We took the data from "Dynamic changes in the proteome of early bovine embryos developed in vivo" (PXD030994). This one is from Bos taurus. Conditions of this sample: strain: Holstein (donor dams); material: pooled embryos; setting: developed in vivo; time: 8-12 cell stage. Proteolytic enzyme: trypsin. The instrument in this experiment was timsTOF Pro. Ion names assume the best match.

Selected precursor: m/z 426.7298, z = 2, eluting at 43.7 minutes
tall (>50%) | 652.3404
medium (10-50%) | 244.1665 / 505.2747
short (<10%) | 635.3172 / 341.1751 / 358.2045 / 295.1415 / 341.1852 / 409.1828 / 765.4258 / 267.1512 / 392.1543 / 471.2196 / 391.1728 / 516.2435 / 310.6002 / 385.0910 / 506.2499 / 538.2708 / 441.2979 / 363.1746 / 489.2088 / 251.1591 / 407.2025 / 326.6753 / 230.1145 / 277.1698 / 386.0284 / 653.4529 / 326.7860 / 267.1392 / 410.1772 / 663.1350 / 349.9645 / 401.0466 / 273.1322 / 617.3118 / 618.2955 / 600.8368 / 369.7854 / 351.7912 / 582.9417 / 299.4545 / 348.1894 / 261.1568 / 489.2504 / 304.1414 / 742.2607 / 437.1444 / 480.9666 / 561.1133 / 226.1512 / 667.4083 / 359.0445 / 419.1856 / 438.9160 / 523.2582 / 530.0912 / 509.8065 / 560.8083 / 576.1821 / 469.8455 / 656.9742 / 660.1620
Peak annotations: 652.3404 [y5+], 244.1665 [y2+], 505.2747 [y4+], 635.3172 [y5-NH3+], 358.2045 [y3+], 295.1415 [internal-FF], 341.1852 [y3-NH3+], 409.1828 [internal-FFN], 765.4258 [y6+], 326.6753 [y5++], 348.1894 [b3+], 261.1568 [internal-LF]
Putative peptide: SLFFNPK
How sure: 99%
Modifications: none
Elemental formula: C42H61N9O10
Monoisotopic mass: 851.4541 Da
Error: -10.7 ppm
Protein match: Clusterin (CLU, P17697)
Position in protein: 210-216
Taxon: Bos taurus
Neutral mass: 851.445 Da
Cleavage: one end was not made by the enzyme
Order not fixed by the main ion series: P6-K7